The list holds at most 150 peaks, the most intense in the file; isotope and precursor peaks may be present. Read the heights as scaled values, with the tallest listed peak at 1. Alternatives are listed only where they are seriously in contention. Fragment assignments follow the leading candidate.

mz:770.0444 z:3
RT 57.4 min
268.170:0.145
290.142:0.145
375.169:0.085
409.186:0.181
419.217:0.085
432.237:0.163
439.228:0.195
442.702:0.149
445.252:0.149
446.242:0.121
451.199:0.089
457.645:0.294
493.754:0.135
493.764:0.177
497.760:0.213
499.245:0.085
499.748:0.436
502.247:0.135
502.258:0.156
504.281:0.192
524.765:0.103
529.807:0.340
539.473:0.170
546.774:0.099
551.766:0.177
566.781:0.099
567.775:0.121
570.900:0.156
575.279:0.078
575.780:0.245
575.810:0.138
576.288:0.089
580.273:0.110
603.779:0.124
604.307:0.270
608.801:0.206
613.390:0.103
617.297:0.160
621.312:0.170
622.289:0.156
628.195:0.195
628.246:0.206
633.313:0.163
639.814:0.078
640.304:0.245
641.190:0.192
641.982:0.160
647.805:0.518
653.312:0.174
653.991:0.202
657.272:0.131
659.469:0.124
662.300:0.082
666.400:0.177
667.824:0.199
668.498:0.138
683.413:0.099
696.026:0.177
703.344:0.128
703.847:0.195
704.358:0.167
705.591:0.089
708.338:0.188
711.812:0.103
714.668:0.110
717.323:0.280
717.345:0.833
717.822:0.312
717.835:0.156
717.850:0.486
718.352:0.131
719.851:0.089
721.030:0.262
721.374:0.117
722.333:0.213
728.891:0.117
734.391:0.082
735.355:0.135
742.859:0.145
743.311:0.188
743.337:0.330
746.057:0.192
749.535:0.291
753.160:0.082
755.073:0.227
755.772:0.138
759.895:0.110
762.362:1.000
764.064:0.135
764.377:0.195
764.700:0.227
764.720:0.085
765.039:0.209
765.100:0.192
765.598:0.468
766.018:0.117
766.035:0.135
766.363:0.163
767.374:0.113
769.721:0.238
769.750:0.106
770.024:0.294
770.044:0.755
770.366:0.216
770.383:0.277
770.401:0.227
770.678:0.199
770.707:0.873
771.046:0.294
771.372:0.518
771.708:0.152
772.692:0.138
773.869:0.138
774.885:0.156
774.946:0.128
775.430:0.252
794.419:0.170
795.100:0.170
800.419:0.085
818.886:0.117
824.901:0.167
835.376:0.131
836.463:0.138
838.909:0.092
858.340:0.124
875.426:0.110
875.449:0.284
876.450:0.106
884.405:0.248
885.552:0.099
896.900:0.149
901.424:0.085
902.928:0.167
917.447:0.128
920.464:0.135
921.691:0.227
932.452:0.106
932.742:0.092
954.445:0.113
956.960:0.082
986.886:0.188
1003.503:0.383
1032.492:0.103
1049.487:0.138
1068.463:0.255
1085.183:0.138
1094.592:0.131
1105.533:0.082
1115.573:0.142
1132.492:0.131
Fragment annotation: 290.142 -> y2, 442.702 -> b7-NH3^2, 446.242 -> GFQI internal, 499.245 -> b8-NH3^2, 502.258 -> y8^2, 504.281 -> y4, 566.781 -> y9-H2O^2, 575.780 -> y9^2, 604.307 -> y10^2, 633.313 -> y5, 647.805 -> y11^2, 653.312 -> b11^2, 704.358 -> y12^2, 708.338 -> b12-H2O^2, 717.345 -> b12^2, 717.850 -> b12^2+i, 718.352 -> b12^2+2i, 762.362 -> y6, 764.377 -> precursor-NH3^3, 770.044 -> precursor^3, 770.383 -> precursor^3+i, 773.869 -> b13^2, 875.449 -> y7, 876.450 -> y7+i, 901.424 -> b7, 902.928 -> b15^2, 1003.503 -> y8
Possible identities:
  VFDKYM[+15.9949]TISGFQIEETIDR [99%]
Modifications: oxidation on M6; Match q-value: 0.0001

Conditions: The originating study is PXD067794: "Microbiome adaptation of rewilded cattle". Source species: Bos taurus. The study examines the gut microbiome of a herd of rewilded cattle foraging on forest plants, grasses and seaweeds, using metagenomics, metaproteomics and plant DNA sequencing. Faecal samples from one collection period were analysed by metaproteomics to see which forages are digested and how microbial functions look. Recorded for this sample: material: feces; setting: rewilded free-ranging herd, forest and coastal foraging; extract: microbial cell protein, in-gel tryptic digest. The digesting enzyme was trypsin. The spectra were recorded on timsTOF Pro.